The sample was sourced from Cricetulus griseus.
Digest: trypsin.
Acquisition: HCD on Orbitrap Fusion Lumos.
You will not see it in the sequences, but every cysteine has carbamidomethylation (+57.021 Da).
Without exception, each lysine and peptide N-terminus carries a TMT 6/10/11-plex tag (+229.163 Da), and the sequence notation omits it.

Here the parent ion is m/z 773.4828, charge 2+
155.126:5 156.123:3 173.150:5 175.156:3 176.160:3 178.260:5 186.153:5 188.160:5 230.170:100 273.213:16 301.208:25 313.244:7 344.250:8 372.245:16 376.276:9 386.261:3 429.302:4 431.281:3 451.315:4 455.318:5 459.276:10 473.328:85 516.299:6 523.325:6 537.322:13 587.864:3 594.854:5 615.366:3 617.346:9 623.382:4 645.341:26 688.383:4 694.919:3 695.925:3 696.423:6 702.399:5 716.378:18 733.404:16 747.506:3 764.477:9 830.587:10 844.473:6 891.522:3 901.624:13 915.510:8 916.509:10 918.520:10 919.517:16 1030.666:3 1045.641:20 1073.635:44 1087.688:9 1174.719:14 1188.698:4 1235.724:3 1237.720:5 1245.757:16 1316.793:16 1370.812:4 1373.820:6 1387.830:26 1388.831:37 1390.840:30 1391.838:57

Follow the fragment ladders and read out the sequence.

Precursor m/z 773.4828, charge 2+, neutral mass 1544.951 Da.

y-ion series, C-terminus onward, starting at 19.018 (water plus a proton):
y1 376.276: +357.258 = K(+229.16)
y2 473.328: +97.052 = P
y3 830.587: +357.259 = K(+229.16)
y4 901.624: +71.037 = A
y5 1030.666: +129.042 = E
y6 1087.688: +57.022 = G
y7 1174.719: +87.031 = S
y8 1245.757: +71.038 = A
The last y ion falls 300.20 short of MH+, which corresponds to A with the terminal +229.16

Take a proton (1.007) as the start and read the b series from the N-terminus:
b1 301.208: +300.201 = A with the terminal +229.16
b2 372.245: +71.037 = A
b3 459.276: +87.031 = S
b4 516.299: +57.023 = G
b5 645.341: +129.042 = E
b6 716.378: +71.037 = A
b7 1073.635: +357.257 = K(+229.16)
MH+ - H2O - last b ion: 454.31 = perhaps K(+229.16) + P (order unknown)

AASGEAKPK, calculated mass 1544.949 Da, is the peptide that was matched.

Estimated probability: 99%
Explained peaks:
- tag ion, 230.170
- a1, 273.213
- b1, 301.208
- a2, 344.250
- b2, 372.245
- y1, 376.276
- int(AK), 429.302
- a3, 431.281
- y4++, 451.315
- y2-H2O, 455.318
- b3, 459.276
- y2, 473.328
- b4, 516.299
- b7++, 537.322
- y7++, 587.864
- int(GEAK), 615.366
- a5, 617.346
- y8++, 623.382
- b5, 645.341
- a6, 688.383
- b6, 716.378
- prec-H2O++, 764.477
- y3, 830.587
- y4, 901.624
- y5, 1030.666
- a7, 1045.641
- b7, 1073.635
- y6, 1087.688
- y7, 1174.719
- y8, 1245.757